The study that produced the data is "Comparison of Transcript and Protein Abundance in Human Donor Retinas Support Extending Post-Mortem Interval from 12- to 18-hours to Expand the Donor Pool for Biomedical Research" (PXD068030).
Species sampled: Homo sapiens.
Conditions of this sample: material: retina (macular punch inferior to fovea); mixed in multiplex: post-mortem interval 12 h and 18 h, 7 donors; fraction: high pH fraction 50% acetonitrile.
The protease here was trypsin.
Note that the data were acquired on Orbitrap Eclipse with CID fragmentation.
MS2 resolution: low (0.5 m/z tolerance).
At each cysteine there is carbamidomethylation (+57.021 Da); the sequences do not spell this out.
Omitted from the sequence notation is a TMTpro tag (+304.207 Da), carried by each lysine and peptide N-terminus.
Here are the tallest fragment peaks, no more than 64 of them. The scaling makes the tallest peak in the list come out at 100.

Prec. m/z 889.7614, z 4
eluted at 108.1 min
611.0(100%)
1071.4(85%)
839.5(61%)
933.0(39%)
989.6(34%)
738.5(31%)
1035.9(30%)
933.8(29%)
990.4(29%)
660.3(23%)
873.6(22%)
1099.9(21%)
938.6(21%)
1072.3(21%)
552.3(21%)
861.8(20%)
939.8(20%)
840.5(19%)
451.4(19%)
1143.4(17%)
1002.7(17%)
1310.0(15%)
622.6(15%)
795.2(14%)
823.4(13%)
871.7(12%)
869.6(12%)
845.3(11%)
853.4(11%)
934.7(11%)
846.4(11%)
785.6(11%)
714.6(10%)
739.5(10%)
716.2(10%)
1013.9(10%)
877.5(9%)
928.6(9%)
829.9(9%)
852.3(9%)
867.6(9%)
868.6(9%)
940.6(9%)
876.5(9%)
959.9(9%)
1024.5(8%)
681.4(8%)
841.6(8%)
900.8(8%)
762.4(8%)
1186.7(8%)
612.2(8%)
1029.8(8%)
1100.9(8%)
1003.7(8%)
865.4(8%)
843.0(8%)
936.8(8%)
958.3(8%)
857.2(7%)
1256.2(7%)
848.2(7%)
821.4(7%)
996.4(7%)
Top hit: GLSLLKPLGTYILYGSSN(deam)MVTGETK
Certainty: fairly confident, 90%
Elemental formula: C143[13C]21H270N30[15N]6O47S; Calculated mass: 3555.0091 Da; Precursor mass error: +2.1 ppm; Cleavages seen: 16 of 24; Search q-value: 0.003; From protein: Synaptic vesicle membrane protein VAT-1 homolog-like (VAT1L, Q9HCJ6); Protein positions: 262-286; Species: Homo sapiens; Neutral mass: 3555.016 Da
Matched peaks: 451.4 is y1, 552.3 is y2, 611.0 is b6^2, 681.4 is y3, 716.2 is b8^2, 738.5 is y4, 739.5 is y4 iso1, 795.2 is b10^2, 839.5 is y5, 840.5 is y5 iso1, 876.5 is b11^2, 933.0 is b12^2, 938.6 is y6, 989.6 is b13^2, 1071.4 is b14^2, 1099.9 is b15^2, 1143.4 is b16^2, 1186.7 is b17^2, 1310.0 is b19^2